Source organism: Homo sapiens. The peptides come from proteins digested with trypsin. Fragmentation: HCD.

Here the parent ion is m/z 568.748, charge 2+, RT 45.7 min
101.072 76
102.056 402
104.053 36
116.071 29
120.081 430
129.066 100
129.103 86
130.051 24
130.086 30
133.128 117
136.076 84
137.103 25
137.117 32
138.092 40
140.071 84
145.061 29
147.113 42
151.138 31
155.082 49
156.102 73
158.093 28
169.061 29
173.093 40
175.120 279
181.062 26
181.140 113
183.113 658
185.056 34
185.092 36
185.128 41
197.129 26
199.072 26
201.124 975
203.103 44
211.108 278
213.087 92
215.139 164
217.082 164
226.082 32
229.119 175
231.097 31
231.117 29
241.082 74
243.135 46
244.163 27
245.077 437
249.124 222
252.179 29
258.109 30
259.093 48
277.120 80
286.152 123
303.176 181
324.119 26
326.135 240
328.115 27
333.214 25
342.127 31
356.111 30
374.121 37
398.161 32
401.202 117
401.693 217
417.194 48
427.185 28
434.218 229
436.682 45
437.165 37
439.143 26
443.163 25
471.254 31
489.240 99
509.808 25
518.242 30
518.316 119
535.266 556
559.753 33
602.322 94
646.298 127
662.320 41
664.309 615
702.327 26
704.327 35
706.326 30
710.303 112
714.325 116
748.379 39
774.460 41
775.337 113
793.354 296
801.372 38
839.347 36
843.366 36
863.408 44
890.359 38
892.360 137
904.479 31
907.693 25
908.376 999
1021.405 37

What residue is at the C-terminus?
That is arginine (R).

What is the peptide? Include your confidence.
EVDEETMQR
Posterior probability: 99%

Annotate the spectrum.
908.376 y7; 201.124 a2; 664.309 y5; 535.266 y4; 245.077 internal DE; 102.056 a1; 793.354 y6; 175.120 y1; 211.108 b2-H2O; 326.135 b3-H2O; 434.218 y3; 303.176 y2; 229.119 b2; 217.082 internal DE-CO; 646.298 y5-H2O; 286.152 y2-NH3; 775.337 y6-H2O; 213.087 internal ET-H2O; 101.072 immonium Q; 241.082 internal EE-H2O; 417.194 y3-NH3; 259.093 internal EE; 203.103 internal ET-CO; 374.121 internal DEE; 104.053 immonium M; 231.097 internal ET; 356.111 internal DEE-H2O; 518.242 y4-NH3; 158.093 y1-NH3

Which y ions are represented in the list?
y1, y2, y3, y4, y5, y6 and y7.